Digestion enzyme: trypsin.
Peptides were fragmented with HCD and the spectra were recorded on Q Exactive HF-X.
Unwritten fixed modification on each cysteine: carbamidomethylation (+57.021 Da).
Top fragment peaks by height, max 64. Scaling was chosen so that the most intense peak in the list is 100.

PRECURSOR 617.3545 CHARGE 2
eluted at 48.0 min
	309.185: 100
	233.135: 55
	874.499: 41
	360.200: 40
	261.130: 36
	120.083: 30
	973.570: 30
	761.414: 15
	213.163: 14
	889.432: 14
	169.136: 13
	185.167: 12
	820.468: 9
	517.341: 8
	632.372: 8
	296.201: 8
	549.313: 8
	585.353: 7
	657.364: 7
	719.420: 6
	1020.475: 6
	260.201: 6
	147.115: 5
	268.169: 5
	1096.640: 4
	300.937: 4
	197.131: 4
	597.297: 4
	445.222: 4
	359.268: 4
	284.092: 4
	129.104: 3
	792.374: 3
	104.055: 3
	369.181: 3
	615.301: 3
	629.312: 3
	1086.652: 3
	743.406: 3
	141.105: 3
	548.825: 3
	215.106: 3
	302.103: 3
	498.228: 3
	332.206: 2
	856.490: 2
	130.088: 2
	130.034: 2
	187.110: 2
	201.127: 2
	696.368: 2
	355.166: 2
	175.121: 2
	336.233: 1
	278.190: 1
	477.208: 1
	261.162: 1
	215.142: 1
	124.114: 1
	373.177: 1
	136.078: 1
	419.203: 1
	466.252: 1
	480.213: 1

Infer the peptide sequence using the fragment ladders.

The precursor ion at m/z 617.3545 carries charge 2+, so its neutral mass is 1232.694 Da.

y series, reading in from the C-terminus, initial value water plus a proton (19.018):
y1 147.115: +128.097 = K
y2 260.201: +113.086 = L/I
y3 359.268: +99.067 = V
y5 517.341: +158.073 = tentatively A + S, or G + T, order unknown
y6 632.372: +115.031 = D
y7 761.414: +129.042 = E
y8 874.499: +113.085 = L/I
y9 973.570: +99.071 = V
y10 1086.652: +113.082 = L/I
Remainder from the last y ion to MH+: 147.05 = M(+15.99)

b series from the N-terminal end, starting value H+ (1.007):
b2 261.130: +260.123 = tentatively L/I + M(+15.99), or P + Y, order unknown
b3 360.200: +99.070 = V

Sequence with mass gaps: M[Oxidation]LVLED{158.073}VLK. Mass does not tell L from I, so L stands for either.

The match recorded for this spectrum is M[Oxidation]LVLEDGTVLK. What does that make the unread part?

GT weighs 158.069, for the gap of 158.073.
Peptide mass: 1232.669 Da (calculated).

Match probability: 90%
Peak annotations:
104.06: imm(M)
129.10: y1-H2O
130.09: y1-NH3
147.12: y1
185.17: int LV-CO
197.13: b2-CH4SO
201.13: int TV
213.16: int LV
233.14: a2
260.20: y2
261.13: b2
284.09: int EDG-H2O
296.20: b3-CH4SO
302.10: int EDG
332.21: a3
359.27: y3
360.20: b3
373.18: int DGTV
517.34: y5
585.35: precursor-CH4SO++
632.37: y6
743.41: y7-H2O
761.41: y7
856.49: y8-H2O
874.50: y8
973.57: y9
1086.65: y10